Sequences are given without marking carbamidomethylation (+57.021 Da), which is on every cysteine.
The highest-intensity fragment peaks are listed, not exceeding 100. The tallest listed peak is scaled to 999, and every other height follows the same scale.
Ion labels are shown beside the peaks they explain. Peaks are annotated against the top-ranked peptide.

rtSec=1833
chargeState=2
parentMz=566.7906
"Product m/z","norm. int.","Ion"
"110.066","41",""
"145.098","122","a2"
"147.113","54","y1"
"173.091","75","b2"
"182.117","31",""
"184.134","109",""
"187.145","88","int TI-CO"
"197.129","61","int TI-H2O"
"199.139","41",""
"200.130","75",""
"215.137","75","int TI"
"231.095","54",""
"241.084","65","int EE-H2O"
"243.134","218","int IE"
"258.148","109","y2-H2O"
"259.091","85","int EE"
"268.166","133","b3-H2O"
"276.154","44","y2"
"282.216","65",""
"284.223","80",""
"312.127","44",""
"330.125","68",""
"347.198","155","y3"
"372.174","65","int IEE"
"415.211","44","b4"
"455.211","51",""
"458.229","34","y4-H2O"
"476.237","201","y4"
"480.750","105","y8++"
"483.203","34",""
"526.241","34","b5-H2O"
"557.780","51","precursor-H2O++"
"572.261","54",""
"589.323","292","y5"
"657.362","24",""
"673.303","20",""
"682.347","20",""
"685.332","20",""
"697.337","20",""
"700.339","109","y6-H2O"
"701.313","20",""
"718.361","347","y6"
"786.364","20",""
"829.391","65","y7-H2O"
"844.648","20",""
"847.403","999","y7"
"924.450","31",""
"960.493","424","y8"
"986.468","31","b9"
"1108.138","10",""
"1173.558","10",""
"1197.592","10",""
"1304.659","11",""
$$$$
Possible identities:
  ATIEEIEAEK, probability 99%
PTMs: none; Elemental formula: C48H81N11O20; Theoretical neutral mass: 1131.5659 Da; Error: +0.6 ppm; Explained intensity: 81%; Measured neutral mass: 1131.567 Da; Specificity: one end was not made by the enzyme; Order taken from the database: A1-T2

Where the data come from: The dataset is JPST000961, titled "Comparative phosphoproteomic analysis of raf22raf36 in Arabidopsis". The biological source of the sample is Arabidopsis thaliana. The study examines how the Raf-like kinases Raf36 and Raf22, which act downstream of SnRK2 kinases, shape abscisic acid (ABA) signalling in Arabidopsis. Phosphoproteomes of wild-type and raf22raf36-1 double mutant plants were compared to find proteins phosphorylated downstream of these kinases. The enzyme used for digestion was trypsin. Instrument of acquisition: TripleTOF 5600.